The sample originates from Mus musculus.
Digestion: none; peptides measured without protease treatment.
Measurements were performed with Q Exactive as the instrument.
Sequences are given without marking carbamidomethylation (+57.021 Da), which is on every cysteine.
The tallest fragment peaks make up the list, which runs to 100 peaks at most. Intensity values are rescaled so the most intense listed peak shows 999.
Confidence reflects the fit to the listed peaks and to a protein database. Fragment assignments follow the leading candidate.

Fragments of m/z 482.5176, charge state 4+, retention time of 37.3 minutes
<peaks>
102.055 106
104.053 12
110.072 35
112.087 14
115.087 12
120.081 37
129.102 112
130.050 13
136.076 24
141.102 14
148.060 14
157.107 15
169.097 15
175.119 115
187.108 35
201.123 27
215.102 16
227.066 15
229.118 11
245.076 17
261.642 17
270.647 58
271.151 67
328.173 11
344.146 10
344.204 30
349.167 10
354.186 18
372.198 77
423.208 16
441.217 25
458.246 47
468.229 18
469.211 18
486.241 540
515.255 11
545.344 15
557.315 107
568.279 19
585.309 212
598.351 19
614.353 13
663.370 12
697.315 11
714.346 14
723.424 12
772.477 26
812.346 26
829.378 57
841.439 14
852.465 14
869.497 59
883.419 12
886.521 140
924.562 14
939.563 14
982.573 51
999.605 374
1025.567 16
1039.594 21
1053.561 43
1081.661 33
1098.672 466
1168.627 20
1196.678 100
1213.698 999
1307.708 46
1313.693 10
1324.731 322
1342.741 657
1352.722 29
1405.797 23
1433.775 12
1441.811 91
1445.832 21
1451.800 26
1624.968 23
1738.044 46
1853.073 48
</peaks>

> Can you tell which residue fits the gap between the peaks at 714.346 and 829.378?
Spacing 115.032 -> aspartate (D), residue mass 115.027.

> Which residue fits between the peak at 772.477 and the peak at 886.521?
Spacing 114.044 -> asparagine (N), residue mass 114.043.

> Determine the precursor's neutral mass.
From (m/z − 1.00728) × 4 we get 1926.041 Da.

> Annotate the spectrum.
imm(E) at 102.055 | imm(R-NH3) at 112.087 | y1-H2O at 157.107 | y1 at 175.119 | internal-DV-CO at 187.108 | internal-VE-CO at 201.123 | internal-DV at 215.102 | internal-ED-H2O at 227.066 | internal-VE at 229.118 | internal-ED at 245.076 | b2 at 271.151 | internal-VED at 344.146 | a3 at 344.204 | b6-NH3(2+) at 349.167 | b3-H2O at 354.186 | b3 at 372.198 | a4 at 458.246 | b4-H2O at 468.229 | b4-NH3 at 469.211 | b4 at 486.241 | y4 at 545.344 | a5 at 557.315 | b5-NH3 at 568.279 | b5 at 585.309 | y10-H2O(2+) at 598.351 | b6 at 714.346 | y6 at 772.477 | b7-NH3 at 812.346 | b7 at 829.378 | y7-NH3 at 869.497 | y7 at 886.521 | y8-NH3 at 982.573 | y8 at 999.605 | y9 at 1098.672 | y10-NH3 at 1196.678 | y10 at 1213.698 | y11-H2O at 1324.731 | y11 at 1342.741 | y12 at 1441.811

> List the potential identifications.
- RNTNVEDVLNARKLER, probability 99%